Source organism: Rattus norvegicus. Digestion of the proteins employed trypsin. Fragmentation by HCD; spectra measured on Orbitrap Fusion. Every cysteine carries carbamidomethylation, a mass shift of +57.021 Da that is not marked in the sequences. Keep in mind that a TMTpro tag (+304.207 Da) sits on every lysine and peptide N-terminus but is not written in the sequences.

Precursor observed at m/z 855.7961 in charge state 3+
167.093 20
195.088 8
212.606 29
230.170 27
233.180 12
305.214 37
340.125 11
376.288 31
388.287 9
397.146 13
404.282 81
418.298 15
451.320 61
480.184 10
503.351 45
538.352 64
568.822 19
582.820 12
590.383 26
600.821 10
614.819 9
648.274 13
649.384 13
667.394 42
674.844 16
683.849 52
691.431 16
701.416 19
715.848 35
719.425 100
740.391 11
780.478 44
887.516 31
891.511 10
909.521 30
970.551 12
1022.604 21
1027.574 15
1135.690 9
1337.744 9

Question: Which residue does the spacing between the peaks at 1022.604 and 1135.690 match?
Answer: They sit 113.086 apart, and that matches leucine or isoleucine (L/I) (residue mass 113.084).

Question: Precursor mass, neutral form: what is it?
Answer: First m/z − 1.00728, then × 3: 2564.366 Da.

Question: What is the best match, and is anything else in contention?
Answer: {"VVSEPAM(+15.99)GHSDLLELESK": "high, 99%"}

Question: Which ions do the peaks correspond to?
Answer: 167.09 -> int GH-CO, 195.09 -> int GH, 305.21 -> tag ion, 340.13 -> int HSD, 376.29 -> a1+, 397.15 -> int GHSD, 404.28 -> b1+, 451.32 -> y1+, 503.35 -> b2+, 538.35 -> y2+, 590.38 -> b3+, 614.82 -> b9++, 649.38 -> y3-H2O+, 667.39 -> y3+, 691.43 -> a4+, 701.42 -> b4-H2O+, 715.85 -> b11++, 719.43 -> b4+, 780.48 -> y4+, 887.52 -> b6+, 891.51 -> y5-H2O+, 909.52 -> y5+, 970.55 -> b7-CH4SO+, 1022.60 -> y6+, 1027.57 -> b8-CH4SO+, 1135.69 -> y7+, 1337.74 -> y9+